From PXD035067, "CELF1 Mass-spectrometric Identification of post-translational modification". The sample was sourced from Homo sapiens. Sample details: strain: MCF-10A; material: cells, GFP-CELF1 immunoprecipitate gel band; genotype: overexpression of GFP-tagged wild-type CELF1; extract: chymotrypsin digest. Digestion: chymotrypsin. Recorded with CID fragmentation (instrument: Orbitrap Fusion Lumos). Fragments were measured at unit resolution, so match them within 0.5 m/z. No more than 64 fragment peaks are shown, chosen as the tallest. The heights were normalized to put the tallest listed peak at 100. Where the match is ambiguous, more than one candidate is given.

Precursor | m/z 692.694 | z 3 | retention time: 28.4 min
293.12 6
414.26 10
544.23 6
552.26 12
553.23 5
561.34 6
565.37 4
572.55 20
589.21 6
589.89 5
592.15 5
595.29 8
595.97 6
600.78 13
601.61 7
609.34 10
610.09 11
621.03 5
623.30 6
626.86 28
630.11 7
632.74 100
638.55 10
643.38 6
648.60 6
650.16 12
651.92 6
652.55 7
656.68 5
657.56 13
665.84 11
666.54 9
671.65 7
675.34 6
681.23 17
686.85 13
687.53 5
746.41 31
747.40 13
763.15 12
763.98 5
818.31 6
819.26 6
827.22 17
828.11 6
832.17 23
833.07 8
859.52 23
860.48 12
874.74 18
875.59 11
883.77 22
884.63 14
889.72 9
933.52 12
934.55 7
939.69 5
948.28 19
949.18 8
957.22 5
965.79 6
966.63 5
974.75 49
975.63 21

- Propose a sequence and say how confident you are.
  {"KGIDFKEDGNILGHKLEY": 0.99}

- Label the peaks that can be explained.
  - 632.74: b17+++
- 974.75: y17++
- 746.41: y6
- 832.17: y14++
- 859.52: y7
- 883.77: b16++
- 572.55: y10++
- 948.28: b17++
- 874.74: b16-H2O++
- 827.22: b15++
- 747.40: y6 isotope
- 686.85: prec-H2O+++
- 650.16: y17+++
- 860.48: y7 isotope
- 552.26: y4
- 763.15: b14++
- 933.52: b8
- 665.84: b12++
- 414.26: b4
- 609.34: b11++
- 889.72: y15++
- 934.55: b8 isotope
- 630.11: y11++
- 561.34: b5
- 293.12: y2-H2O
- 553.23: y4 isotope

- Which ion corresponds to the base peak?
  The ion at m/z 632.74 is b17+++, corresponding to the first 17 residues (KGIDFKEDGNILGHKLE), charge 3+.

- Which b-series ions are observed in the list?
  b4, b5, b8, b11, b12, b14, b15, b16 and b17.

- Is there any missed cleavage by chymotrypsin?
  The sequence shows 3: after F5, L12 and L16.